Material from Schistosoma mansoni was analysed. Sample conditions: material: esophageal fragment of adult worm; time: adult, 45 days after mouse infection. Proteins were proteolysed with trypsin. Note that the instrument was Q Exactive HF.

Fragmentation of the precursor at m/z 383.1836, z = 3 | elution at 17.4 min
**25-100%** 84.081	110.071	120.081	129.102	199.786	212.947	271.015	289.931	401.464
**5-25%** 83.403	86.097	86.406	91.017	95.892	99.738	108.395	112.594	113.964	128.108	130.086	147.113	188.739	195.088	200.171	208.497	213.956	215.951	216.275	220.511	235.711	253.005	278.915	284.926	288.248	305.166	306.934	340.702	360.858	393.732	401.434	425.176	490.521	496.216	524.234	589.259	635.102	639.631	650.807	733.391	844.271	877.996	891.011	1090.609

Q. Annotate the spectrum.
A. 147.113 is y1 +K | 524.234 is y4 +DFD | 195.088 is b2 +HG | 425.176 is b4 +TE | 496.216 is b5 +A | 129.102 is y1-18 | 130.086 is y1-17 | 84.081 is imm. K-17 | 110.071 is imm. H | 120.081 is imm. F

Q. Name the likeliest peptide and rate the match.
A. HGTEAKDFDK
P(correct): 99%
Next best: none in contention

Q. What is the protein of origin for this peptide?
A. Transmembrane protein tmp21-related (A0A3Q0KI75), residues 115 to 124.

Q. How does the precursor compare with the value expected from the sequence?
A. Calculated m/z 383.1841 implies an error of -1.4 ppm.

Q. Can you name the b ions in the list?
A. b2, b4 and b5.

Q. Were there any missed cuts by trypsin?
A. 1, located after K6.